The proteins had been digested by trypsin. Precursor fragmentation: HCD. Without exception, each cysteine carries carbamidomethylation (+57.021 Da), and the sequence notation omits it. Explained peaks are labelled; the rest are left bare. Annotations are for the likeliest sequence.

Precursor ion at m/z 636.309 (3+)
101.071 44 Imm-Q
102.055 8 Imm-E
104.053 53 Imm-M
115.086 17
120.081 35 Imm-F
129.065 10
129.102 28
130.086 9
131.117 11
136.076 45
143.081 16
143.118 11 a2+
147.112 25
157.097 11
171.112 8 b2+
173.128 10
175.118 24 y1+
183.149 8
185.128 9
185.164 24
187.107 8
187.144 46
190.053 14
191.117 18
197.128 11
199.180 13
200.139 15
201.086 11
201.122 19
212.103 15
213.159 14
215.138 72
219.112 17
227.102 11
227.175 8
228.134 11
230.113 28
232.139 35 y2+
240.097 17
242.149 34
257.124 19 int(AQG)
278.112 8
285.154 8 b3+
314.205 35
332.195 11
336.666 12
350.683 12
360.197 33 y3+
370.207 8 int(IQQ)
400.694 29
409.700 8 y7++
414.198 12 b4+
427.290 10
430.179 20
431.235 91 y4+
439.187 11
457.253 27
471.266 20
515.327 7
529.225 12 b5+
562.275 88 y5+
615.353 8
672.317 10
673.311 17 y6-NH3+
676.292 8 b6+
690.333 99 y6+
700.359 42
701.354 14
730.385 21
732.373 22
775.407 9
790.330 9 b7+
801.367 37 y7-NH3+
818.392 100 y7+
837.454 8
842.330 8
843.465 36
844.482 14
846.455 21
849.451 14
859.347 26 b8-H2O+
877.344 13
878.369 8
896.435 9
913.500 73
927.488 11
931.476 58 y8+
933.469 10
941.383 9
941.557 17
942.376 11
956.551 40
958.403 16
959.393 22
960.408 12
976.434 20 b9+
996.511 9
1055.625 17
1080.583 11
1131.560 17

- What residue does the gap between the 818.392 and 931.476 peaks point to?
  The residue matching the gap of 113.084 is leucine or isoleucine (L/I), residue mass 113.084.

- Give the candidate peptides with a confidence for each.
  LGNEDFNSVIQQMAQGR (secure)